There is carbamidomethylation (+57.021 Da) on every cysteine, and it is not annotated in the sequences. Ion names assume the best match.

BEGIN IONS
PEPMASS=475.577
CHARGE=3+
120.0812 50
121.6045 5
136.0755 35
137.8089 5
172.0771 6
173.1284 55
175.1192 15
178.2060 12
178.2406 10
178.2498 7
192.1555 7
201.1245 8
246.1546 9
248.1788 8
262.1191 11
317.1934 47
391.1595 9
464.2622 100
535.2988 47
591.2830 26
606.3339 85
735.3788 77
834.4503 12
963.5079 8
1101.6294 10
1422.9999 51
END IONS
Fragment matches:
175.12,y1 +R
246.15,y2 +A
317.19,y3 +A
464.26,y4 +F
535.30,y5 +A
606.33,y6 +A
735.38,y7 +E
834.45,y8 +V
963.51,y9 +E
201.12,b2 +SL
591.28,b5 +FNE
173.13,a2
262.12,int FN
391.16,int FNE
120.08,F immonium
Rank 1: SLFNEVEAAFAAR
How sure: confident
Modifications: none
Calculated mass: 1423.7096 Da
Matched intensity: 78%
Observed mass: 1423.709 Da

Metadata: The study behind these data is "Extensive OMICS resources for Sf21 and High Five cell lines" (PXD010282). Species listed for the study: Spodoptera frugiperda and Trichoplusia ni. Conditions of this sample: strain: High Five; material: cells; extract: tryptic peptides, high pH reversed-phase prefractionated; method: MaxQuant Andromeda peak list, HCD FTMS. Enzyme used for proteolysis: trypsin. Fragment peaks have been charge-reduced to 1+ wherever their charge could be determined.